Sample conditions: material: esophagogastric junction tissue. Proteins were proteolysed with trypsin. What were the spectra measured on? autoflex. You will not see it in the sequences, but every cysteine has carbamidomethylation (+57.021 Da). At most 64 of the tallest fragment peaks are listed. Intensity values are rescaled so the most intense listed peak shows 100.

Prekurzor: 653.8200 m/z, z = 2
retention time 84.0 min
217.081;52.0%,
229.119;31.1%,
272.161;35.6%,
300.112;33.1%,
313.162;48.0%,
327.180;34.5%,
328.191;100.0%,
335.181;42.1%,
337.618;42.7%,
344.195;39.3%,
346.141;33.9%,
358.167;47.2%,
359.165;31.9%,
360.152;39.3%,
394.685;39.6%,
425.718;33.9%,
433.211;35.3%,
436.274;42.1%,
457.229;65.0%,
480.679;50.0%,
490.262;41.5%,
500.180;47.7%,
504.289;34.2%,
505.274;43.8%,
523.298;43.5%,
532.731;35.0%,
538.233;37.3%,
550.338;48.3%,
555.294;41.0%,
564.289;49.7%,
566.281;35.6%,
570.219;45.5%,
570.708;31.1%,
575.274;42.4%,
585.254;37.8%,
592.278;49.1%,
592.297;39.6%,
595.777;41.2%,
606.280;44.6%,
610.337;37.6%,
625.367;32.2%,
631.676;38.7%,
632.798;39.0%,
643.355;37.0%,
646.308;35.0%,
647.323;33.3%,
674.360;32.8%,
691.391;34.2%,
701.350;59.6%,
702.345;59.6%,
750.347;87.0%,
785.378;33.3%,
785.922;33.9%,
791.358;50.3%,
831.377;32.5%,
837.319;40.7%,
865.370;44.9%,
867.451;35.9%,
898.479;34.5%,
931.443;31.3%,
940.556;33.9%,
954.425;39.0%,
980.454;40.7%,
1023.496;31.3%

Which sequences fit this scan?
DIVEMLFTQPN
Match probability: 0.95
Not ruled out: n/a

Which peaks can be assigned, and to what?
229.12 [b(2)] | 328.19 [b(3)] | 358.17 [y(3)] | 457.23 [b(4)] | 606.28 [y(5)] | 701.35 [b(6)] | 702.35 [y(6)-NH3] | 931.44 [b(8)-H2O]

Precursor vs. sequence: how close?
The m/z should be 653.8210 in theory, so the error is -1.6 ppm.

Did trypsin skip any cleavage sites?
Zero.

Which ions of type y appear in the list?
y3 and y5.

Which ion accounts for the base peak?
Peak m/z 328.191 -> b(3): the first 3 residues (DIV), charge 1+.